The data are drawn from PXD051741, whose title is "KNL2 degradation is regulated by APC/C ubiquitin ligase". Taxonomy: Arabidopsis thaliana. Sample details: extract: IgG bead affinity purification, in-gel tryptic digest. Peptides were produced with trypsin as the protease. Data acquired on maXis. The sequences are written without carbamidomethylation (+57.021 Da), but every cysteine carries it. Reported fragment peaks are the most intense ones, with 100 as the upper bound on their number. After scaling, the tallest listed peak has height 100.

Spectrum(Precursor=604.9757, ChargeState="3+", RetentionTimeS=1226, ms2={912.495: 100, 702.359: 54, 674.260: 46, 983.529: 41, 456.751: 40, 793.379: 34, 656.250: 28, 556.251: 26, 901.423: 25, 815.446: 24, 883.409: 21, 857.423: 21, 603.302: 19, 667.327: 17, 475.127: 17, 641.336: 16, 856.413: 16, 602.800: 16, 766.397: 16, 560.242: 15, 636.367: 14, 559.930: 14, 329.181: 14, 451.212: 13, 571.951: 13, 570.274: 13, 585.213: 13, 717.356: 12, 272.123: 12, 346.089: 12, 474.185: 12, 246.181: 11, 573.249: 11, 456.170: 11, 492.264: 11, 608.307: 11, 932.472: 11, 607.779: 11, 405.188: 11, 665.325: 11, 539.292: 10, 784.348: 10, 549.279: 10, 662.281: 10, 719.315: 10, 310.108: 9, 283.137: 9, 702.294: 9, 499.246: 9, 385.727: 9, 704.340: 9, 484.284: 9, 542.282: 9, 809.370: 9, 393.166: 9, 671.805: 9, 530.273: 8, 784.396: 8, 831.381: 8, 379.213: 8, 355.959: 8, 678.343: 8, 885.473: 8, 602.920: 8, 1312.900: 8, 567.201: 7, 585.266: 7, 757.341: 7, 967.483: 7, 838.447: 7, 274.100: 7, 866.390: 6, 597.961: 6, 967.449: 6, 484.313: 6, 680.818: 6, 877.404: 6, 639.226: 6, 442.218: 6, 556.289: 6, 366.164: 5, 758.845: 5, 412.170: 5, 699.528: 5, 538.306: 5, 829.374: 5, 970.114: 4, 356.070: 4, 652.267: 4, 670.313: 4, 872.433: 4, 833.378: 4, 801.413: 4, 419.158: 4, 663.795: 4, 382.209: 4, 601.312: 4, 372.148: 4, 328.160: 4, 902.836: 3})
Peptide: VKDDDEKAPLSMTHVK 0.99
Modifications: none
Formula: C77H129N21O27S
Calculated mass: 1811.9087 Da
Mass error: -1.9 ppm
Explained intensity: 42%
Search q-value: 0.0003
Observed mass: 1811.905 Da
Stretches of unproven order: S11-M12, T13-H14, V15-K16
Peak identities: 246.18 = y2, 329.18 = EKA internal, 346.09 = DDD internal, 442.22 = b8-H2O 2+, 451.21 = b8 2+, 456.75 = y8 2+, 474.19 = KDDD internal, 475.13 = DDDE internal, 484.28 = y4, 492.26 = y9 2+, 556.29 = b10 2+, 571.95 = y15 3+, 573.25 = b5, 665.33 = b12 2+, 678.34 = y12 2+, 702.29 = b6, 702.36 = y6, 793.38 = y14 2+, 815.45 = y7, 857.42 = y15 2+, 883.41 = b8-H2O, 901.42 = b8, 912.50 = y8, 983.53 = y9